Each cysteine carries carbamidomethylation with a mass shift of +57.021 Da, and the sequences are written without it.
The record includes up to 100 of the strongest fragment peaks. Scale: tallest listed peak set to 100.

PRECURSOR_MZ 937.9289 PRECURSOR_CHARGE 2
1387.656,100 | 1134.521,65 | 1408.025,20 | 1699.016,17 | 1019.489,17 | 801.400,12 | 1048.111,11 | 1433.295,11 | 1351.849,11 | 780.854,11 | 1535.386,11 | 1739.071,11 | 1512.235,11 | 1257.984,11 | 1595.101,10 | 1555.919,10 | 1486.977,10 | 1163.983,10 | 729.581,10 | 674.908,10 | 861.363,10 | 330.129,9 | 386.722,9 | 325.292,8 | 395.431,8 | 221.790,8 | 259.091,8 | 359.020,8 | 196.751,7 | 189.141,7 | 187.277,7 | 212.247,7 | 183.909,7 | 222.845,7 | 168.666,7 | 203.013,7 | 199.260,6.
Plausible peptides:
#1 AEETGPGVDEEDSELVAK (60%)
Precursor neutral mass: 1873.843 Da
Fragment annotation: 1019.49: y(9), 1134.52: y(10), 1387.66: y(13), 330.13: b(3)

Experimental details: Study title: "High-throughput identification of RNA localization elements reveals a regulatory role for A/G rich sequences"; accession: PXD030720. The sample derives from Mus musculus. Conditions of this sample: material: RNA pull-down eluate from differentiated neuronal cell lysate; extract: desthiobiotinylated RNA affinity purification. Digest: trypsin. Spectra from Q Exactive HF. Processing: isotope clusters collapsed and converted to charge 1; other peaks left as measured.